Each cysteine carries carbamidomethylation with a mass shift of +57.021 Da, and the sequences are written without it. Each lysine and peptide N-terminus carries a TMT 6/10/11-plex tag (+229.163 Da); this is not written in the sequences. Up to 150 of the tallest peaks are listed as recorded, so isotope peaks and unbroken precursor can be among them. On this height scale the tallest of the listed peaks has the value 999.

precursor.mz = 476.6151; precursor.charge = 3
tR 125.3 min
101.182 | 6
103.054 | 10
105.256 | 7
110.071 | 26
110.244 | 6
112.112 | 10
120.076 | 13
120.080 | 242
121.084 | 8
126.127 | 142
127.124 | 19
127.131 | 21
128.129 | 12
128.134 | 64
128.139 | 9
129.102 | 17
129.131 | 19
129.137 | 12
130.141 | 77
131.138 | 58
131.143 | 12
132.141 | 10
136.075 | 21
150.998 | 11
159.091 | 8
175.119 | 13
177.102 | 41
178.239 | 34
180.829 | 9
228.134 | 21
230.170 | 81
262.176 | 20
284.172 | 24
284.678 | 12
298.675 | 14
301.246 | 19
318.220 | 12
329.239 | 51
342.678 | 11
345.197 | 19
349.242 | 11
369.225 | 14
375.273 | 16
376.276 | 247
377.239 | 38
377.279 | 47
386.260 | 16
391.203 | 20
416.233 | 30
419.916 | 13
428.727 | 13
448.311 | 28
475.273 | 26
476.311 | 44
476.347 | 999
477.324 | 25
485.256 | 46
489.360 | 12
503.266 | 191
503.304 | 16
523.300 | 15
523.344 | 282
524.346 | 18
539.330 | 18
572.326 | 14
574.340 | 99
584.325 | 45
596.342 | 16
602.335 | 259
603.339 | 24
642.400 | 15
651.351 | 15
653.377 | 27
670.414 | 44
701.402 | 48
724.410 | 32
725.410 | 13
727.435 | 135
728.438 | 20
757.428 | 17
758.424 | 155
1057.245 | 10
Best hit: DASVVGFFK
Match probability: 0.99
PTMs: only the fixed ones; Monoisotopic mass: 1426.8226 Da; Error: +0.6 ppm; Explained intensity: 57%; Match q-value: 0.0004; Protein: Protein disulfide-isomerase (PDIA3, A0ABI8ACP4); Location: 153-161; Taxon: Felis catus; Observed mass: 1426.823 Da
Labelled peaks: 523.34 = y2+, 602.34 = b4+, 376.28 = y1+, 120.08 = immonium F, 503.27 = b3+, 758.42 = b6+, 126.13 = reporter ion, 727.44 = y4+, 574.34 = a4+, 230.17 = tag ion, 130.14 = reporter ion, 128.13 = reporter ion, 131.14 = reporter ion, 701.40 = b5+, 377.28 = y1+ isotope, 485.26 = b3-H2O+, 584.33 = b4-H2O+, 670.41 = y3+, 416.23 = b2+, 603.34 = b4+ isotope, 127.13 = reporter ion, 728.44 = y4+ isotope, 262.18 = y2++, 345.20 = b1+, 127.12 = reporter ion, 129.13 = reporter ion, 524.35 = y2+ isotope, 128.13 = reporter ion, 129.14 = reporter ion, 131.14 = reporter ion, 132.14 = reporter ion isotope, 128.14 = reporter ion, 121.08 = immonium F isotope

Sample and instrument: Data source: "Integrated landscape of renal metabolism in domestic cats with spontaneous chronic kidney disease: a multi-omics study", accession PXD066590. The sample comes from Felis catus. Conditions of this sample: material: kidney medulla. Cleavage enzyme: trypsin. Tandem mass spectra were obtained on Orbitrap Fusion Lumos.